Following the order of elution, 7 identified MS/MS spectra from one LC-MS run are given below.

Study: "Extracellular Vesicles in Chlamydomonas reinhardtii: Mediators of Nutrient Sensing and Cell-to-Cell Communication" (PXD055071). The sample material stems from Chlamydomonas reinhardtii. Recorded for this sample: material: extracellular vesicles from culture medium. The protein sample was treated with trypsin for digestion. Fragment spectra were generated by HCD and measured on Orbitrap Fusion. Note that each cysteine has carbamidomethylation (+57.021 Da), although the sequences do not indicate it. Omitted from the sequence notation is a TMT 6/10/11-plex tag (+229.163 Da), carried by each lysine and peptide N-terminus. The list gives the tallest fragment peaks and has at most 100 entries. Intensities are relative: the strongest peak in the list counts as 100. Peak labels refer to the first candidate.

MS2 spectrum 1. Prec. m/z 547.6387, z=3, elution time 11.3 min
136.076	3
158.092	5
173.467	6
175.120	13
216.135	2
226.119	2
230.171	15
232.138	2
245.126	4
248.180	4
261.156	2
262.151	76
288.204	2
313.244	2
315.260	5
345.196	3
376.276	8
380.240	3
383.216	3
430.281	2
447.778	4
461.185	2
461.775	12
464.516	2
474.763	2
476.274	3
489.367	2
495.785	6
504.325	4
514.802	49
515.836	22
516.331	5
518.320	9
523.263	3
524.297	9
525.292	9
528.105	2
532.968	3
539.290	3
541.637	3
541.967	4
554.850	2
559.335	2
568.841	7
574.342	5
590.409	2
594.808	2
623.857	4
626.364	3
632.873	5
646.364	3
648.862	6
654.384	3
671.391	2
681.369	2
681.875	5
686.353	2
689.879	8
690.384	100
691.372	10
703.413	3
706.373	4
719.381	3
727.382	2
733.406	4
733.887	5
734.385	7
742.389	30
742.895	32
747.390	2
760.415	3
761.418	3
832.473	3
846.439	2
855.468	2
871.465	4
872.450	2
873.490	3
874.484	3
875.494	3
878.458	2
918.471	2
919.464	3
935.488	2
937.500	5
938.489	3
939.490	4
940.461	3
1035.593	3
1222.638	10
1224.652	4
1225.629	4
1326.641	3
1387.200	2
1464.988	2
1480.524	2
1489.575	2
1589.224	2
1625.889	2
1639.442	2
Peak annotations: [(175.120, "y1 +R"), (262.151, "y2 +S"), (719.381, "y6"), (648.862, "y9++ +KGY"), (345.196, "b1 +D"), (380.240, "b3++ +KG"), (461.775, "b4++ +Y"), (518.320, "b5++ +L"), (568.841, "b6++ +T"), (632.873, "b7++ +Q"), (690.384, "b8++ +D"), (733.887, "b9++ +S"), (158.092, "y1-NH3"), (245.126, "y2-NH3"), (623.857, "b7-H2O++"), (681.369, "b8-H2O++"), (681.875, "b8-NH3++"), (541.637, "p-H2O+++"), (541.967, "p-NH3+++"), (136.076, "imm Y"), (230.171, "whole tag"), (734.385, "b9++ M+1")]
Candidate: DKGYLTQDSR (0.99)
Formula: C65[13C]8H119N17[15N]2O23
Precursor mass error: +0.5 ppm
Matched intensity: 43%
Bond coverage: 8 of 9
Source protein: Small ribosomal subunit protein uS9c (rps9, O20029)

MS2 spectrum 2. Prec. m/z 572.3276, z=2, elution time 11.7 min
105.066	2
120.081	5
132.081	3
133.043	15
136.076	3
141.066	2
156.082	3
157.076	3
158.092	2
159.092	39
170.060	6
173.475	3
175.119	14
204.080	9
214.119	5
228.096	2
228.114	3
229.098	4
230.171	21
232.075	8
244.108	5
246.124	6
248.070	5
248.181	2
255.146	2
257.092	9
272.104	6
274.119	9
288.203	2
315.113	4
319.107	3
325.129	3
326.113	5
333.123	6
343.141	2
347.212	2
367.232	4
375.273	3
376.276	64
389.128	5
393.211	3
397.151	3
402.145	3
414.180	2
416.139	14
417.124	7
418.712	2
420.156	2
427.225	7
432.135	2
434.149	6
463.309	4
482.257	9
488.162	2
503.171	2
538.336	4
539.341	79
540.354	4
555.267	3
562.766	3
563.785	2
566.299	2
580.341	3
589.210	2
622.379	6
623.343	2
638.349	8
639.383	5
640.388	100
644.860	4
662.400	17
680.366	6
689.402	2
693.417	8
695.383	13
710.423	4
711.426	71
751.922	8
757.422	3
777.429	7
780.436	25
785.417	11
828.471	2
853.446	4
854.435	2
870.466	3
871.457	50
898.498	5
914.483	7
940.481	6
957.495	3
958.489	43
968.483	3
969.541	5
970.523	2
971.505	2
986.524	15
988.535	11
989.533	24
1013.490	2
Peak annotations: [(175.119, "y1 +R"), (662.400, "y6"), (777.429, "y7 +D"), (367.232, "b1 +H"), (482.257, "b2 +D"), (638.349, "b4 +GV"), (785.417, "b5 +F"), (393.211, "b5++"), (898.498, "b6 +I"), (969.541, "b7 +A"), (158.092, "y1-NH3"), (757.422, "a5"), (120.081, "imm F"), (230.171, "whole tag")]
Candidate: HDGVFIAR (0.90)
Formula: C49[13C]4H83N14[15N]O13
Precursor mass error: +0.6 ppm
Matched intensity: 12%
Bond coverage: 6 of 7
Source protein: rRNA 2'-O-methyltransferase fibrillarin (CHLRE_02g077300v5, A8IA86)

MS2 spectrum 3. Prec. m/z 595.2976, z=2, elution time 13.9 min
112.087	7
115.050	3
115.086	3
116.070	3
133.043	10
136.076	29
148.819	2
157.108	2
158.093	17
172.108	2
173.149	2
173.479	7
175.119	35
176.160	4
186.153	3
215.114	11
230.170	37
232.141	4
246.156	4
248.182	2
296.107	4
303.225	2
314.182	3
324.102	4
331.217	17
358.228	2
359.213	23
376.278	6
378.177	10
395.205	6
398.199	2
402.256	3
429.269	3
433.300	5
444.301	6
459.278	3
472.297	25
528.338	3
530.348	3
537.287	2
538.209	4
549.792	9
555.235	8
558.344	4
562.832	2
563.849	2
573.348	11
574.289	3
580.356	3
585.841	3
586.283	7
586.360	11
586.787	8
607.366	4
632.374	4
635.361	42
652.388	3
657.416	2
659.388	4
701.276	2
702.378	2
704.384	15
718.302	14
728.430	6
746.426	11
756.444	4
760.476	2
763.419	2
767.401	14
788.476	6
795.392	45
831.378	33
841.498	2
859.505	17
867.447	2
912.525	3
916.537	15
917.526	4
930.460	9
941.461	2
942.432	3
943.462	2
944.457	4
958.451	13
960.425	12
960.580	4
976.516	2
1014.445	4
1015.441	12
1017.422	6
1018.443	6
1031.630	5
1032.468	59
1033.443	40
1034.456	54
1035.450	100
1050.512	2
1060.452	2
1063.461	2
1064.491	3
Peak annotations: [(175.119, "y1 +R"), (232.141, "y2 +G"), (395.205, "y3 +Y"), (555.235, "y4 +C"), (718.302, "y5 +Y"), (831.378, "y6 +L"), (359.213, "b1 +E"), (472.297, "b2 +L"), (635.361, "b3 +Y"), (795.392, "b4 +C"), (958.451, "b5 +Y"), (157.108, "y1-H2O"), (158.093, "y1-NH3"), (215.114, "y2-NH3"), (378.177, "y3-NH3"), (538.209, "y4-NH3"), (701.276, "y5-NH3"), (331.217, "a1"), (444.301, "a2"), (607.366, "a3"), (767.401, "a4"), (930.460, "a5"), (586.787, "p-NH3++"), (112.087, "imm R-NH3"), (133.043, "imm C(cam)"), (136.076, "imm Y"), (230.170, "whole tag")]
Candidate: ELYCYGR (0.99)
Formula: C50[13C]4H81N12[15N]O15S
Precursor mass error: +0.5 ppm
Matched intensity: 43%
Bond coverage: 6 of 6
Source protein: Uncharacterized protein (CHLRE_14g630847v5, A8IUU3)

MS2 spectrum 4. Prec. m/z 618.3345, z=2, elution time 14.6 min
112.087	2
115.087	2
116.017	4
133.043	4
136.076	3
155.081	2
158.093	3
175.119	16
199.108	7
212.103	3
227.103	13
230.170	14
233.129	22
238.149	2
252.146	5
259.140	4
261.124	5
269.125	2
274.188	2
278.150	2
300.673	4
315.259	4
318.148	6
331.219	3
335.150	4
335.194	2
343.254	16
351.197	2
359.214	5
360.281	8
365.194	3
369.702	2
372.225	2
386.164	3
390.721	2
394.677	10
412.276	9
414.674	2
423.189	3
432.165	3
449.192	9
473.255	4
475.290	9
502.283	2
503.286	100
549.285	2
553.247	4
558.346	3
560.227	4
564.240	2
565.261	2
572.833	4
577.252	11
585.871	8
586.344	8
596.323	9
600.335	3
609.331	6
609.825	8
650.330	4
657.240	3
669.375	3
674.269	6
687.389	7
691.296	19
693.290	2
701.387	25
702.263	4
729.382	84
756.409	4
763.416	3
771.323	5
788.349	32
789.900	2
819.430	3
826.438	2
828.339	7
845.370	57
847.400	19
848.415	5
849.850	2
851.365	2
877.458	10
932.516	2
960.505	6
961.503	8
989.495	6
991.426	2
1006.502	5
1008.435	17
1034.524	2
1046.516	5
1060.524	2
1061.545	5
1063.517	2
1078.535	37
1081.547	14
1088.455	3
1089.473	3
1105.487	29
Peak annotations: [(175.119, "y1 +R"), (549.285, "y4 +CLT"), (650.330, "y5 +T"), (763.416, "y6 +I"), (877.458, "y7 +N"), (359.214, "b1 +E"), (473.255, "b2 +N"), (586.344, "b3 +I"), (687.389, "b4 +T"), (960.505, "b6 +CL"), (1061.545, "b7 +T"), (158.093, "y1-NH3"), (259.140, "y2-NH3"), (372.225, "y3-NH3"), (669.375, "b4-H2O"), (331.219, "a1"), (558.346, "a3"), (609.331, "p-H2O++"), (609.825, "p-NH3++"), (112.087, "imm R-NH3"), (133.043, "imm C(cam)"), (230.170, "whole tag")]
Candidate: ENITCLTR (0.90)
Formula: C48[13C]4H91N14[15N]O17S
Precursor mass error: +0.1 ppm
Matched intensity: 14%
Bond coverage: 6 of 7

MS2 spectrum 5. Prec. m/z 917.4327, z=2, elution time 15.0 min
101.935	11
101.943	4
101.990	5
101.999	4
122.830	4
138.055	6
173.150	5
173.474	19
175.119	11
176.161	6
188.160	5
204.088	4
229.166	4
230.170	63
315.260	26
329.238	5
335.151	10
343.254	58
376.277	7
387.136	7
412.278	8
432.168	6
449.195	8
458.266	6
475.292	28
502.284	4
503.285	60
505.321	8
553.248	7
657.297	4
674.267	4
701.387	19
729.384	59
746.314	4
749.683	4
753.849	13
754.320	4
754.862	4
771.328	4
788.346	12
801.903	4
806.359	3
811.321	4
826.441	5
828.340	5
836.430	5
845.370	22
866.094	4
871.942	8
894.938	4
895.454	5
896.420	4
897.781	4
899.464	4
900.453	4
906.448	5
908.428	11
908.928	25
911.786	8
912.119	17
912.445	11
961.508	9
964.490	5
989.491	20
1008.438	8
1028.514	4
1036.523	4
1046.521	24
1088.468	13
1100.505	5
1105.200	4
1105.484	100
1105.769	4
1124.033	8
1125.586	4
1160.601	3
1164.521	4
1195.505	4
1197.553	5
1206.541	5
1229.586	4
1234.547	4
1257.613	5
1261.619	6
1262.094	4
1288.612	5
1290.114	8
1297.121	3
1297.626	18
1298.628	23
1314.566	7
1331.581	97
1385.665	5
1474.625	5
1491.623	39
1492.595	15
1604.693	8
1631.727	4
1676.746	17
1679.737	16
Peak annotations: [(175.119, "y1 +R"), (335.151, "y2 +C"), (449.195, "y3 +N"), (788.346, "y6 +PNQ"), (845.370, "y7 +G"), (1008.438, "y8 +Y"), (1105.484, "y9 +P"), (553.248, "y9++"), (1234.547, "y10 +E"), (1331.581, "y11 +P"), (1491.623, "y12 +C"), (746.314, "y12++"), (343.254, "b1 +L"), (503.285, "b2 +C"), (729.384, "b4 +PE"), (826.441, "b5 +P"), (989.491, "b6 +Y"), (1046.521, "b7 +G"), (1257.613, "b9 +PN"), (1385.665, "b10 +Q"), (432.168, "y3-NH3"), (674.267, "y5-NH3"), (771.328, "y6-NH3"), (828.340, "y7-NH3"), (1088.468, "y9-NH3"), (1314.566, "y11-NH3"), (657.297, "y11-H2O++"), (1028.514, "b7-H2O"), (315.260, "a1"), (475.292, "a2"), (701.387, "a4"), (961.508, "a6"), (908.428, "p-H2O++"), (908.928, "p-NH3++"), (387.136, "internal-CPE"), (230.170, "whole tag")]
Candidate: LCPEPYGPNQNCR (0.99)
Formula: C74[13C]4H121N22[15N]O24S2
Precursor mass error: +0.4 ppm
Matched intensity: 65%
Bond coverage: 11 of 12
Source protein: Uncharacterized protein (CHLRE_07g321400v5, A0A2K3DJ22)

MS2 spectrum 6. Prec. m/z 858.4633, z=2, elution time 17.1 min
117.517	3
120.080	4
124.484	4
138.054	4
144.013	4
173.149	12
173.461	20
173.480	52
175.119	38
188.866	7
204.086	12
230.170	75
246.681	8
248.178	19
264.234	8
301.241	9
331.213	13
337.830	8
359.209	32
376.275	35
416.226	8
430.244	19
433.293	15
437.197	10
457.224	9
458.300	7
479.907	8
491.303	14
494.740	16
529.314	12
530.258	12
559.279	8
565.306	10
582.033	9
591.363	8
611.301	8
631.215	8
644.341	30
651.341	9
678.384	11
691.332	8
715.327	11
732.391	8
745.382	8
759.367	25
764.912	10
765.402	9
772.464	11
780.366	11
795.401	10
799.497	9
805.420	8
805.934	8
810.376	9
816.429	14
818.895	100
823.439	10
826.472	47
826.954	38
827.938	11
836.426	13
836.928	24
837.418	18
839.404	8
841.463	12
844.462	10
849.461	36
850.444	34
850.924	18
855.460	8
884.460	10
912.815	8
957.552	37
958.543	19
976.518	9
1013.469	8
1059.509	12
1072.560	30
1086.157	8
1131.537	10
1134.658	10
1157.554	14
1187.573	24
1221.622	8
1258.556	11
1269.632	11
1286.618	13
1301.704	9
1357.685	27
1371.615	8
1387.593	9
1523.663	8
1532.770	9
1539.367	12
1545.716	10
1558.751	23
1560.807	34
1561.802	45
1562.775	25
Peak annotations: [(175.119, "y1 +R"), (458.300, "y4 +IVA"), (957.552, "y10"), (1072.560, "y11 +D"), (1187.573, "y12 +D"), (1357.685, "y14 +AV"), (359.209, "b1 +E"), (430.244, "b2 +A"), (529.314, "b3 +V"), (644.341, "b4 +D"), (759.367, "b5 +D"), (1059.509, "b9"), (1269.632, "y13-NH3"), (331.213, "a1"), (849.461, "p-H2O++"), (230.170, "whole tag")]
Candidate: EAVDDTAGAAQIVAR (0.99)
Formula: C69[13C]4H123N20[15N]O26
Precursor mass error: +3.9 ppm
Matched intensity: 27%
Bond coverage: 8 of 14
Source protein: Uncharacterized protein (CHLRE_06g261800v5, A0A2K3DMS7)

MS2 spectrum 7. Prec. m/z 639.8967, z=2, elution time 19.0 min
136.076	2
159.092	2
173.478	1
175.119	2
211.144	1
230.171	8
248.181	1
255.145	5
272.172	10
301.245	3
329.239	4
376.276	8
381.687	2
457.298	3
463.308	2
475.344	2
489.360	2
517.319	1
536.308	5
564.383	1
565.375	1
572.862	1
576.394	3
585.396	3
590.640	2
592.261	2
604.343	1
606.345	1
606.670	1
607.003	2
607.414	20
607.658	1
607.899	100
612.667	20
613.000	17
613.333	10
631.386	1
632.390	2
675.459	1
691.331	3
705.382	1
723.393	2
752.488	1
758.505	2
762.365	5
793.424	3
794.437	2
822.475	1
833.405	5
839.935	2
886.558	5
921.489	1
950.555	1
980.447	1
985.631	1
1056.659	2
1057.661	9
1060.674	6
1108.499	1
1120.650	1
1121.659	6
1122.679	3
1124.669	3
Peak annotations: [(376.276, "y1 +K"), (463.308, "y2 +S"), (576.394, "y3 +L"), (675.459, "y4 +V"), (950.555, "y6 +QM[+15.9949]"), (329.239, "b1 +V"), (457.298, "b2 +Q"), (886.558, "y6-CH4SO"), (752.488, "b5-CH4SO"), (301.245, "a1"), (607.899, "p-CH4SO++"), (631.386, "p-NH3++"), (230.171, "whole tag")]
Candidate: VQM[+15.9949]VLSK (0.90)
Formula: C51[13C]8H105N11[15N]2O15S
Precursor mass error: +0.4 ppm
Matched intensity: 43%
Bond coverage: 6 of 6